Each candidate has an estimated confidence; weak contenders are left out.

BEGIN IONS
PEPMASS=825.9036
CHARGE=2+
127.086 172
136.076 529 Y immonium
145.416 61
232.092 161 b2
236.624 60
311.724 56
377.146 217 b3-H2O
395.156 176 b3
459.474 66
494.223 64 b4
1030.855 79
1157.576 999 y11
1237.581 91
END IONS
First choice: [Carbamidomethyl]-SSYVPLVANDSAENK (35%)
Precursor neutral mass: 1649.793 Da

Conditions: Source species: Flavobacterium johnsoniae. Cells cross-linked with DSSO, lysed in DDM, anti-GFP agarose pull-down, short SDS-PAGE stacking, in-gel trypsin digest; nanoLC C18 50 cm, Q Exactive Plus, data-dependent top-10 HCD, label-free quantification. Sample details: strain: CJ1827 (streptomycin-resistant derivative of ATCC 17061); material: cell lysate; medium: Casitone Yeast Extract (CYE); extract: anti-GFP co-immunoprecipitation after DSSO cross-linking. Digestion of the proteins employed trypsin. Acquisition was done on Q Exactive Plus. Processing: isotope clusters collapsed and converted to charge 1; other peaks left as measured.